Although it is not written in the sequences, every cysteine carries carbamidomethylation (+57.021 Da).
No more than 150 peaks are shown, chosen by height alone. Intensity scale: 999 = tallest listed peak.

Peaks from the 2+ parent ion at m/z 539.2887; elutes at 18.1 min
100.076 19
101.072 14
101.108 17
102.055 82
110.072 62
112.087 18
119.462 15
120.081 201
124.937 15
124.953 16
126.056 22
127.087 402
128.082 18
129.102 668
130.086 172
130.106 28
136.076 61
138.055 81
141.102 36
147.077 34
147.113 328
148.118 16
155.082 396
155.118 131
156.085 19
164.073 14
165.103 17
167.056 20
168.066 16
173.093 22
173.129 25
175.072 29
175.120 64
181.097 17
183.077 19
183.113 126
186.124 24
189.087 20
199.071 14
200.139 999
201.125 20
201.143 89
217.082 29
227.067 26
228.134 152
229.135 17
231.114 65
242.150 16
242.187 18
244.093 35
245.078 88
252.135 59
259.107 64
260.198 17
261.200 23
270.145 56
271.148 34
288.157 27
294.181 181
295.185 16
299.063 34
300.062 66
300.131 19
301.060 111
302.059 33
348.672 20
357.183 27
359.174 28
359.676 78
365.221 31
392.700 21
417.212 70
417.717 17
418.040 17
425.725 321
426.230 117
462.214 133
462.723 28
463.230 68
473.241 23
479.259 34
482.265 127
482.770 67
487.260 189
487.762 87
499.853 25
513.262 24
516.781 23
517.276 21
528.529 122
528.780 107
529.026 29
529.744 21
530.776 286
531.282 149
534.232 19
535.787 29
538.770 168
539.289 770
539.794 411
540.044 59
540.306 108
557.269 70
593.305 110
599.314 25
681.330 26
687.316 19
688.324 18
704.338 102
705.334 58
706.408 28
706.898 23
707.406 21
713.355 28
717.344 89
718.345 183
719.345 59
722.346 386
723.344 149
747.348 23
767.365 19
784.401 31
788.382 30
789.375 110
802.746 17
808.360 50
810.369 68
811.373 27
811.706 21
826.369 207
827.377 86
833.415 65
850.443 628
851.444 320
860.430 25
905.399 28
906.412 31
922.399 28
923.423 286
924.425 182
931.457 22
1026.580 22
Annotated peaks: 147.113 -> y1 +K; 294.181 -> y2 +F; 365.221 -> y3 +A; 479.259 -> y4 +N; 593.305 -> y5 +N; 722.346 -> y6 +E; 850.443 -> y7 +K; 425.725 -> y7^2; 482.265 -> y8^2 +I; 228.134 -> b2 +NI; 599.314 -> b5 +KEN; 713.355 -> b6 +N; 357.183 -> b6^2; 784.401 -> b7 +A; 392.700 -> b7^2; 931.457 -> b8 +F; 129.102 -> y1-H2O; 130.086 -> y1-NH3; 704.338 -> y6-H2O; 833.415 -> y7-NH3; 417.212 -> y7-NH3^2; 348.672 -> b6-NH3^2; 767.365 -> b7-NH3; 200.139 -> a2; 530.776 -> p-NH3^2; 539.289 -> p^2; 242.187 -> int IK; 244.093 -> int EN; 300.131 -> int NNA; 101.108 -> imm K; 102.055 -> imm E; 120.081 -> imm F; 130.106 -> y1-H2O isotope; 148.118 -> y1 isotope; 201.143 -> a2 isotope; 229.135 -> b2 isotope; 295.185 -> y2 isotope; 417.717 -> y7-NH3^2 isotope; 426.230 -> y7^2 isotope; 482.770 -> y8^2 isotope; 531.282 -> p-NH3^2 isotope; 539.794 -> p^2 isotope; 723.344 -> y6 isotope; 851.444 -> y7 isotope
First choice: NIKENNAFK
Confidence in the match: near certain, 99%
PTMs: none
Monoisotopic mass: 1076.5615 Da
Explained intensity: 56%
Bonds covered: 8 of 8
Protein: Xaa-Pro aminopeptidase 3 (XPNPEP3, Q9NQH7)
Position in protein: 404-412
Residues whose order the peaks leave open: none

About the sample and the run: The sample is from Homo sapiens. Experimental condition: strain: HEK293T; medium: DMEM with 10% fetal calf serum and 2 mM glutamine; method: Q Exactive, HCD, label-free. The proteins were cleaved with trypsin. The peptide ions were fragmented by HCD.